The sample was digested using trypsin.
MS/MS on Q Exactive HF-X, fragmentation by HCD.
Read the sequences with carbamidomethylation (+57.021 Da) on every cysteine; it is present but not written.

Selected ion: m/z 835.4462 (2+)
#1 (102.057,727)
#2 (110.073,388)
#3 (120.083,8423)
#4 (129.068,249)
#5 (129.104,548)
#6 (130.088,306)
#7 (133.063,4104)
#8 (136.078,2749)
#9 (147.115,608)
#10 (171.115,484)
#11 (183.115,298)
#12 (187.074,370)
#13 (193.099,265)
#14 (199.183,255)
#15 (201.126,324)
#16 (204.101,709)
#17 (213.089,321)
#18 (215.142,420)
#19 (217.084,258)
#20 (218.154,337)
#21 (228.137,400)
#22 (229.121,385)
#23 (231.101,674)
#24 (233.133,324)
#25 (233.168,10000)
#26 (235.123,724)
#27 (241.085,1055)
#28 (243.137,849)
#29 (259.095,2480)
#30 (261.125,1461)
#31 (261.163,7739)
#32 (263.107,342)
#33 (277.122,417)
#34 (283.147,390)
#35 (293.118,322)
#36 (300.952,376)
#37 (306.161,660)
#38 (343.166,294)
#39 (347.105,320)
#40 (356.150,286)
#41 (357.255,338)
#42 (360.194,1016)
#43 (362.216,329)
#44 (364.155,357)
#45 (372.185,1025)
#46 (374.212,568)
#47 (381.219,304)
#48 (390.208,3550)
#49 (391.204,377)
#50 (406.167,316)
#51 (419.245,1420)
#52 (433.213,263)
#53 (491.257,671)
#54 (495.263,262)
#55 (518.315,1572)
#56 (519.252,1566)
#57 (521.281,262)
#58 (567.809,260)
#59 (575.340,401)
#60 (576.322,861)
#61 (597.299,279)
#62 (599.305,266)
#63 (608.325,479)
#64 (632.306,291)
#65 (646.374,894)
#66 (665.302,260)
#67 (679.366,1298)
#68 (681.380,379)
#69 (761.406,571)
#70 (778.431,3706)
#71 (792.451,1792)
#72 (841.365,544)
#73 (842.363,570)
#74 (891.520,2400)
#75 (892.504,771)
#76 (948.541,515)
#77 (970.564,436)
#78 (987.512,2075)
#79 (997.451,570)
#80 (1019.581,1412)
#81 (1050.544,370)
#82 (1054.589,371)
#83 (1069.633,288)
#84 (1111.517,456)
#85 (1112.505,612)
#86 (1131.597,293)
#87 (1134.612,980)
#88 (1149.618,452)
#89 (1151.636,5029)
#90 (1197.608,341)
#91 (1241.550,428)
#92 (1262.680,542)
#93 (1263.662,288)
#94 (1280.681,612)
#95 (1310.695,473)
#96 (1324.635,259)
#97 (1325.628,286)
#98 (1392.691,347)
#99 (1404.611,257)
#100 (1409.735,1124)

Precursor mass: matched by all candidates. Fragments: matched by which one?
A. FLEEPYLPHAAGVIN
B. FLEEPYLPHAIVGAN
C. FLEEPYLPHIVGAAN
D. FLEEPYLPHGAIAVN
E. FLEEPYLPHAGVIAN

Option B, FLEEPYLPHAIVGAN.

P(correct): 0.99
Marked peaks: 133.063 = y(1) | 204.101 = y(2) | 261.125 = y(3) | 360.194 = y(4) | 681.380 = y(7) | 778.431 = y(8) | 891.520 = y(9) | 1054.589 = y(10) | 1151.636 = y(11) | 576.322 = y(11)(2+) | 1280.681 = y(12) | 1409.735 = y(13) | 261.163 = b(2) | 390.208 = b(3) | 519.252 = b(4) | 1197.608 = b(10) | 599.305 = b(10)(2+) | 1310.695 = b(11) | 187.074 = y(2)-NH3 | 343.166 = y(4)-NH3 | 761.406 = y(8)-NH3 | 1134.612 = y(11)-NH3 | 567.809 = y(11)-NH3(2+) | 1262.680 = y(12)-H2O | 1263.662 = y(12)-NH3 | 1392.691 = y(13)-NH3 | 233.168 = a(2) | 362.216 = a(3) | 491.257 = a(4) | 129.068 = int(GA) | 215.142 = int(LE-CO) | 228.137 = int(VGA) | 231.101 = int(EE-CO) | 235.123 = int(PH) | 241.085 = int(EE-H2O) | 243.137 = int(LE) | 259.095 = int(EE) | 306.161 = int(PHA) | 356.150 = int(EEP) | 372.185 = int(LEE) | 374.212 = int(PYL) | 419.245 = int(LPHA) | 518.315 = int(PHAIV) | 575.340 = int(PHAIVG) | 608.325 = int(PYLPH) | 679.366 = int(PYLPHA) | 102.057 = Imm-E | 110.073 = Imm-H | 120.083 = Imm-F | 136.078 = Imm-Y